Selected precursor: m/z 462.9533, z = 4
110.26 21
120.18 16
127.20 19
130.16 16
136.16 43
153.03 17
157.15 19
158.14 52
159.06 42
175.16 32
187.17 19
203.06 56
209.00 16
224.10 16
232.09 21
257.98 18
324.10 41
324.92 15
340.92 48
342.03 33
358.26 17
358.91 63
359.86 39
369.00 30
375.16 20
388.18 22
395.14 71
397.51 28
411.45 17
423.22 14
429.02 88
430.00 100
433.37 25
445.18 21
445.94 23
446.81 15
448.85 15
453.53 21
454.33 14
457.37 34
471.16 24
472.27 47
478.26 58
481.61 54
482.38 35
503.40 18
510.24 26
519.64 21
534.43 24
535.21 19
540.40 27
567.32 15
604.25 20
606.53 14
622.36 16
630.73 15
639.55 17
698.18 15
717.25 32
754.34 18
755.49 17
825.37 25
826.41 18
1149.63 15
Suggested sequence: MVWHFWHADEDYGR, confident, 99%
Theoretical neutral mass: 1847.7838 Da
Mass error: +0.1 ppm
Explained intensity: 28%
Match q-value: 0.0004
Protein match: Catalase (katA, A0A1S1NVM4)
Residues: 470-483
Measured neutral mass: 1847.784 Da
Fragment assignments:
175.16 → y1
232.09 → y2
395.14 → y3
510.24 → y4
754.34 → y6
825.37 → y7
481.61 → y8 2+
717.25 → y11 2+
478.26 → y11 3+
157.15 → y1-H2O
622.36 → y5-NH3
203.06 → a2
110.26 → immonium H
120.18 → immonium F
136.16 → immonium Y

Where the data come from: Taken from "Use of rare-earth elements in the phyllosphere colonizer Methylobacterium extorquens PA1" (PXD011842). The sample was prepared from Methylorubrum extorquens PA1. Recorded for this sample: strain: PA1; material: bacterial cells; setting: in planta (Arabidopsis thaliana phyllosphere). Digestion of the proteins employed trypsin. Which instrument and fragmentation? Orbitrap Fusion and HCD. Expect fragment mass errors of up to 0.5 m/z.